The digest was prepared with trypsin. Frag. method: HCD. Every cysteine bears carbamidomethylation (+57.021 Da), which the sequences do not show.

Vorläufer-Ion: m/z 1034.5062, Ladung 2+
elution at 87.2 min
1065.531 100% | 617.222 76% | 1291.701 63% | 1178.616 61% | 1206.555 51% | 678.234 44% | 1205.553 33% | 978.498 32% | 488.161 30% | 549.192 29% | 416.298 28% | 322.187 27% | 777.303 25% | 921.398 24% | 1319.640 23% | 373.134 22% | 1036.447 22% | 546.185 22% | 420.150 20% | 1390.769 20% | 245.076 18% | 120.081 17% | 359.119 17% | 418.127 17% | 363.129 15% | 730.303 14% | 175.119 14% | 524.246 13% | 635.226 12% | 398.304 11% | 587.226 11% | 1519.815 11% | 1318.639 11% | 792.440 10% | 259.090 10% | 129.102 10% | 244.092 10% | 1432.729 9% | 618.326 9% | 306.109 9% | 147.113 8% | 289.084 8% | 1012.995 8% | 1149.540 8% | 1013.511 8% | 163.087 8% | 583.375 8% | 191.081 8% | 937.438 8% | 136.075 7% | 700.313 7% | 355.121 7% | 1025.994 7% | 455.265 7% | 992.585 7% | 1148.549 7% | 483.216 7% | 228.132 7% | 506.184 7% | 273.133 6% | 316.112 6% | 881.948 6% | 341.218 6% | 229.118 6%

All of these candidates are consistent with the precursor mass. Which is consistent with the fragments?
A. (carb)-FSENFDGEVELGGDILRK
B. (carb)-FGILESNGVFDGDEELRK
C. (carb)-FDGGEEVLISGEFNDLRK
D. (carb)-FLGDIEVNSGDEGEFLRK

(carb)-FDGGEEVLISGEFNDLRK, listed as C. The matched b and y ions number 3 for A, 3 for B, 17 for C and 3 for D.

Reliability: 99%
Matched peaks:
m/z 120.081: F immonium
m/z 129.102: y1-H2O
m/z 147.113: y1
m/z 163.087: a1
m/z 191.081: b1
m/z 229.118: int(EV)
m/z 244.092: int(GGE)
m/z 259.090: int(EE)
m/z 306.109: b2
m/z 316.112: int(GEE)
m/z 359.119: int(DGGE)
m/z 363.129: b3
m/z 373.134: int(GGEE)
m/z 416.298: y3
m/z 420.150: b4
m/z 506.184: int(EFND)
m/z 549.192: b5
m/z 678.234: b6
m/z 777.303: b7
m/z 792.440: y6
m/z 881.948: y16++
m/z 978.498: y8
m/z 1025.994: p-NH3++
m/z 1065.531: y9
m/z 1178.616: y10
m/z 1291.701: y11
m/z 1390.769: y12
m/z 1519.815: y13